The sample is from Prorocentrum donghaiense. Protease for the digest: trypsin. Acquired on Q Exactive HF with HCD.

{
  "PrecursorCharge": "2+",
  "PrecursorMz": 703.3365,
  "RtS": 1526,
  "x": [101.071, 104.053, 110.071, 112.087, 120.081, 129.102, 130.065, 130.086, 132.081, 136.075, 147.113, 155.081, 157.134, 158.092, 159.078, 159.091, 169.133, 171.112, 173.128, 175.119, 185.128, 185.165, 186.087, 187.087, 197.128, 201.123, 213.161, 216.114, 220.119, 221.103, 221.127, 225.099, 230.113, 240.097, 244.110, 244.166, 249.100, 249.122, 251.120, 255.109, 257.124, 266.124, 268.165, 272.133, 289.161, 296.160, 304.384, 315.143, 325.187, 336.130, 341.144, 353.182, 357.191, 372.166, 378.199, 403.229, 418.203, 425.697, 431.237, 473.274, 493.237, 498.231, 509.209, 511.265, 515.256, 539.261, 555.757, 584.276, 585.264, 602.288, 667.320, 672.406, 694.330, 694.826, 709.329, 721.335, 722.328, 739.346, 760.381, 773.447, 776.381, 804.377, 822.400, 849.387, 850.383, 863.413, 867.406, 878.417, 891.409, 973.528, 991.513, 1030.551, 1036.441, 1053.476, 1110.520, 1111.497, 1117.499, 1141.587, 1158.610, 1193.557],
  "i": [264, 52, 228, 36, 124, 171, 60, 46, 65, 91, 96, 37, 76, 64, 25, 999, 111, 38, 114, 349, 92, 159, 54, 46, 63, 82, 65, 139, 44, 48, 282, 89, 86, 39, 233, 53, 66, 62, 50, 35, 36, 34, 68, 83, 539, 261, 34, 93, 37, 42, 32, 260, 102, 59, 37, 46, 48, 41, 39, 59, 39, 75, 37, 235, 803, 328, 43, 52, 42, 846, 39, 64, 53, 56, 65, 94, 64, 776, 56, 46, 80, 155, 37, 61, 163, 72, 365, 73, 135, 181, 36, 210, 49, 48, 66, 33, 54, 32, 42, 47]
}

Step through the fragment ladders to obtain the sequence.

With m/z 703.3365 and charge 2+, the precursor has a neutral mass of 1404.658 Da.

Series: y; read from: C-terminus; start: water plus a proton (19.018):
y1 175.119: +156.101 = R
y2 289.161: +114.042 = N
y3 418.203: +129.042 = E
y4 515.256: +97.053 = P
y5 602.288: +87.032 = S
y6 739.346: +137.058 = H
y7 867.406: +128.060 = Q
y8 1053.476: +186.070 = W
From the final y ion to the whole peptide (MH+): 352.19 = a gap (residues unknown)

Beginning at a proton (1.007), read the b ions from the N-terminus:
b? 296.160: +295.153 = a gap (residues unknown)
b? 353.182: +57.022 = G
b? 539.261: +186.079 = W
b? 667.320: +128.059 = Q
b? 804.377: +137.057 = H
b? 891.409: +87.032 = S
b? 1117.499: +226.090 = maybe E + P; order not shown
What remains between the final b ion and the whole peptide (MH+, less water)? 270.16 = maybe N + R; order not shown

Combined: <gap 295.153>GWQHSPENR. These steps give only the mass of each gap.

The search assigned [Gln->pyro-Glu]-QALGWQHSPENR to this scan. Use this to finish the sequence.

295.153: [Gln->pyro-Glu]-QAL, 295.153 by calculation
Whole peptide: calculated 1404.653 Da, measured 1404.658.

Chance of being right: 99%
Explained peaks: 175.119 [y1] | 289.161 [y2] | 418.203 [y3] | 515.256 [y4] | 602.288 [y5] | 739.346 [y6] | 867.406 [y7] | 1053.476 [y8] | 555.757 [y9++] | 296.160 [b3] | 353.182 [b4] | 539.261 [b5] | 667.320 [b6] | 804.377 [b7] | 891.409 [b8] | 1117.499 [b10] | 158.092 [y1-NH3] | 272.133 [y2-NH3] | 498.231 [y4-NH3] | 584.276 [y5-H2O] | 585.264 [y5-NH3] | 721.335 [y6-H2O] | 849.387 [y7-H2O] | 850.383 [y7-NH3] | 425.697 [y7-NH3++] | 155.081 [a2] | 268.165 [a3] | 325.187 [a4] | 511.265 [a5] | 776.381 [a7] | 863.413 [a8] | 694.330 [p-H2O++] | 694.826 [p-NH3++] | 157.134 [int. AL-CO] | 171.112 [int. LG] | 185.128 [int. AL] | 216.114 [int. GW-CO] | 225.099 [int. HS] | 244.110 [int. GW] | 266.124 [int. QH] | 315.143 [int. WQ] | 341.144 [int. PEN] | 357.191 [int. LGW] | 372.166 [int. GWQ] | 101.071 [imm(Q)] | 110.071 [imm(H)] | 112.087 [imm(R-NH3)] | 159.091 [imm(W)]